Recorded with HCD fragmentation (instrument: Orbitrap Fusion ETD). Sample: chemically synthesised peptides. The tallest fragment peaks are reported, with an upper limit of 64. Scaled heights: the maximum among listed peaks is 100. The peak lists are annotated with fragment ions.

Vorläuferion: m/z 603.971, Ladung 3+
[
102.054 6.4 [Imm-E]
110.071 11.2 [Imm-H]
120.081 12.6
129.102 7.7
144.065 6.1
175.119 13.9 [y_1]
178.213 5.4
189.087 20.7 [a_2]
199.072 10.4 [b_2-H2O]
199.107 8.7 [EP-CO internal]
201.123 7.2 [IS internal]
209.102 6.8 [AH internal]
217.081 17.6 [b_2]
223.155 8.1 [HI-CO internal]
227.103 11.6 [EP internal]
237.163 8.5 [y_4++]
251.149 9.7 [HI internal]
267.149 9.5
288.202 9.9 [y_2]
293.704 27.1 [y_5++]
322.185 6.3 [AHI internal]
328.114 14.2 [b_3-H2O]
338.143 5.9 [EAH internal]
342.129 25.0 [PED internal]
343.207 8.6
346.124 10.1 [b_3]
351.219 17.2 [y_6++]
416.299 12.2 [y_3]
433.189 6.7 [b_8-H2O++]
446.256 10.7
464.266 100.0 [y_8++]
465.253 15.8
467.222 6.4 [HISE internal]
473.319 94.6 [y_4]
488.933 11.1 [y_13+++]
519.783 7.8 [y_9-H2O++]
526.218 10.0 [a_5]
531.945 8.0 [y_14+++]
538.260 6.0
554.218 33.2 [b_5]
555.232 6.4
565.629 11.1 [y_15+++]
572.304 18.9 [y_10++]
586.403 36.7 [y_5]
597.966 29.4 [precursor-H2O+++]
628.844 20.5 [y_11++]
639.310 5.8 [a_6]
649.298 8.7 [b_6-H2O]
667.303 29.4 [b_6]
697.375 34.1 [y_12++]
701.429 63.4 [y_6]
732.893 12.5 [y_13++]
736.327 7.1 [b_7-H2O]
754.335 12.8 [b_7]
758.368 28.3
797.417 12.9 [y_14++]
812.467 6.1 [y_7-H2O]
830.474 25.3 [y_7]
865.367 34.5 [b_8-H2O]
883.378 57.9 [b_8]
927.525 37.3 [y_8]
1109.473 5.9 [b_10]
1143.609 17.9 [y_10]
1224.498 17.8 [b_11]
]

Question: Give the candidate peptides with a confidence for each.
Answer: DTEAHISEPEDLGKIR
Reliability: confident